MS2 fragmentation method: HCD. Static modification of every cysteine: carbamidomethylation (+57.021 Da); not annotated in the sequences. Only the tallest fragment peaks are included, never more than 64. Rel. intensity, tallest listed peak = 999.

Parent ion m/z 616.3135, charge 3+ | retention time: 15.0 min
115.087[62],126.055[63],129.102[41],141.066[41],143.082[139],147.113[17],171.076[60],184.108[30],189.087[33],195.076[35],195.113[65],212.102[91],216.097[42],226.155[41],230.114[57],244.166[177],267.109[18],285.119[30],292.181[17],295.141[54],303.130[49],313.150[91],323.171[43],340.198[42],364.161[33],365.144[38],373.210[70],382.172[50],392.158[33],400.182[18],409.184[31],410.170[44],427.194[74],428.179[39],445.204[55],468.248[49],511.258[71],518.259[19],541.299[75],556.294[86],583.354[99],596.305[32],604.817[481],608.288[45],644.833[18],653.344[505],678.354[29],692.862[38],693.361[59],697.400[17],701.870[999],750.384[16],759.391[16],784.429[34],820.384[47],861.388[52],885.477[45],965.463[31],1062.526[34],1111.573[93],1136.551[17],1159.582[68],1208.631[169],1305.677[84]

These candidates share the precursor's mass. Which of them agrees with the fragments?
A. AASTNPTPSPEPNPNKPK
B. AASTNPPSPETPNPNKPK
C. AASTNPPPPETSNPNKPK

C; AASTNPPPPETSNPNKPK. Count of matched b and y ions: 11 for A, 13 for B and 17 for C.

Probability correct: 0.99
Explained peaks:
| m/z | ion |
|---|---|
| 701.870 | y13^2 |
| 653.344 | y12^2 |
| 604.817 | y11^2 |
| 244.166 | y2 |
| 1208.631 | y11 |
| 143.082 | b2 |
| 583.354 | y5 |
| 1111.573 | y10 |
| 212.102 | b3-H2O |
| 313.150 | b4-H2O |
| 556.294 | y10^2 |
| 1305.677 | y12 |
| 427.194 | b5-H2O |
| 195.113 | int(PP) |
| 115.087 | a2 |
| 171.076 | int(ST-H2O) |
| 693.361 | y13-NH3^2 |
| 230.114 | b3 |
| 445.204 | b5 |
| 303.130 | int(STN) |
| 885.477 | y8 |
| 340.198 | int(PNK) |
| 216.097 | int(TN) |
| 129.102 | y1-H2O |
| 226.155 | y2-H2O |
| 428.179 | b5-NH3 |
| 692.862 | y13-H2O^2 |
| 784.429 | y7 |
| 189.087 | int(ST) |
| 596.305 | y11-NH3^2 |
| 285.119 | int(STN-H2O) |
| 518.259 | int(PPPPE) |
| 400.182 | int(STNP) |
| 644.833 | y12-NH3^2 |
| 292.181 | y5^2 |
| 697.400 | y6 |
| 147.113 | y1 |
| 750.384 | y14-NH3^2 |
Probable second peptide in the scan: PDSQQHPAPEK, charge 2, m/z 617.30; its peaks: y3 373.210, y5 541.299, y6 678.354, b8 861.388